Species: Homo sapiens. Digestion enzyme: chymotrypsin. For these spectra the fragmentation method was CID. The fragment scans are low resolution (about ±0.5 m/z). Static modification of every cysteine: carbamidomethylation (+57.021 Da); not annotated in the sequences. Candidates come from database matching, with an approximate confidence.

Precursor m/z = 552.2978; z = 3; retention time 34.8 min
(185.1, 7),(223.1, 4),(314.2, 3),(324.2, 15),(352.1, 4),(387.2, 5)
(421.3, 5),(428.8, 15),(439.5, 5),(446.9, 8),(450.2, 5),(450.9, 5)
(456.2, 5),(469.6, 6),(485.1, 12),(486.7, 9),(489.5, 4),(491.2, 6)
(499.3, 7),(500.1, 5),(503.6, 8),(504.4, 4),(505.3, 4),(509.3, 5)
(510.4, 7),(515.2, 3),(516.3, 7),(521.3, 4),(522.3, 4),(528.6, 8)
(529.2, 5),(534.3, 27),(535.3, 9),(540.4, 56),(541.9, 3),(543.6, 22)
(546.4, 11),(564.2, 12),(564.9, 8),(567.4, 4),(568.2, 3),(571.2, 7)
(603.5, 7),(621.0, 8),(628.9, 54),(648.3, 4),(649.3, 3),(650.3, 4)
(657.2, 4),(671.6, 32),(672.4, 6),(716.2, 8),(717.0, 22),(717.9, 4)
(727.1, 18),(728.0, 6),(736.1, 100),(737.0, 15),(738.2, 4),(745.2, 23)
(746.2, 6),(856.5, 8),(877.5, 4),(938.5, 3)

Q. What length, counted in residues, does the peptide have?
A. Length: 15 residues.

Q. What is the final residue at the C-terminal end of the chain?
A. Arginine, written R.

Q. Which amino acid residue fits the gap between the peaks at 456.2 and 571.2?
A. Gap 115.0: aspartate (D), residue mass 115.0.

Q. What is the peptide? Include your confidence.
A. ALETIEVSKIDGSHR
Conf.: confident, 99%

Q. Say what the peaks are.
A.
ion	m/z
y4+	456.2
y5+	571.2
y8++	450.2
y10++	564.2
y11++	621.0
y12++	671.6
y13++	736.1
b2+	185.1
b3+	314.2
b9++	486.7
b12++	628.9
y13-H2O++	727.1
p-H2O+++	546.4

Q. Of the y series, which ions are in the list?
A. y4, y5, y8, y10, y11, y12 and y13.